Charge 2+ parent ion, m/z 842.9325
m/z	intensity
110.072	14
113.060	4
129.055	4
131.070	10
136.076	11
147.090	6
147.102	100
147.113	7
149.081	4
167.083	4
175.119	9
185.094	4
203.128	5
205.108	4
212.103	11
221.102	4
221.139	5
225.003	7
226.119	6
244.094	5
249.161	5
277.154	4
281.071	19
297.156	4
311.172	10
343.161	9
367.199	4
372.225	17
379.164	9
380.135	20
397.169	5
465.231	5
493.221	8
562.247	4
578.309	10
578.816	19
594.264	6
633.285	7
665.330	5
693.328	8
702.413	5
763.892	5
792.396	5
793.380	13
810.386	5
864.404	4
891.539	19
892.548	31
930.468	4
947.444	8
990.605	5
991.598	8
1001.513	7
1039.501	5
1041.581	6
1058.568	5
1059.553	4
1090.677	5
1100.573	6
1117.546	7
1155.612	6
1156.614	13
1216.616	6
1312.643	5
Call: GTPNVVAVHAWSGSFR
How sure: fairly high
Modified residues: none
Chemical formula: C76H113N23O21
Error: +1.4 ppm
Intensity explained: 9%
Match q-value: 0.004
Organism: Chlamydomonas reinhardtii
Residues whose order the peaks leave open: G1-T2, P3-V5, A7-V8, A10-F15
Annotated peaks:
| m/z | ion |
|---|---|
| 110.072 | H immonium |
| 175.119 | y1 |
| 947.444 | y8 |
| 1117.546 | y10 |
| 1216.616 | y11 |
| 763.892 | y14^2 |
| 810.386 | y7 |

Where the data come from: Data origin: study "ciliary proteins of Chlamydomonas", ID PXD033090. Origin (species): Chlamydomonas reinhardtii. The study asks how different transition zone proteins control the protein composition of cilia in Chlamydomonas reinhardtii. Cilia were isolated from wild type and three transition zone mutants (tctn1, cep290, nphp4) and profiled by label-free proteomics. Proteolysis: trypsin. Fragmentation: HCD; instrument: Q Exactive HF.